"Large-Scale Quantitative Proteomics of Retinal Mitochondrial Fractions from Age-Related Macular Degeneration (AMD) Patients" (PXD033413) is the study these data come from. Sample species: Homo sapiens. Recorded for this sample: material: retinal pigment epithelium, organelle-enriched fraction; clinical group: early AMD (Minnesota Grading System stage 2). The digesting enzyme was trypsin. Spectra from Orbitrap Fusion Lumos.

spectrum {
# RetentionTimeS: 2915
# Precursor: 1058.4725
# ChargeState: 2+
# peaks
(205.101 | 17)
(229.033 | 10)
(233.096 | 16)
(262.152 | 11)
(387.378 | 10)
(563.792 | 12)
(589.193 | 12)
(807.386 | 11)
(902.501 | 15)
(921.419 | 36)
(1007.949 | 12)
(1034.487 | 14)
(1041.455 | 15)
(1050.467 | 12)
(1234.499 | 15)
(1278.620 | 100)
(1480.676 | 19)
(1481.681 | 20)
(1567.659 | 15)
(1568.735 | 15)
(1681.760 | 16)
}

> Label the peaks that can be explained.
[(1278.620, "y11"), (921.419, "y8"), (1481.681, "y13 M+1"), (1480.676, "y13"), (205.101, "a2"), (233.096, "b2"), (1681.760, "y15"), (1034.487, "y9"), (1007.949, "y18^2"), (262.152, "y2"), (807.386, "y7")]

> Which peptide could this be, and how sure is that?
1. TMTTNSSDPFLNSGTYHSR	99%

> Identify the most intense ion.
The peak at m/z 1278.620 belongs to y11, i.e. the last 11 residues (PFLNSGTYHSR), charge 1+.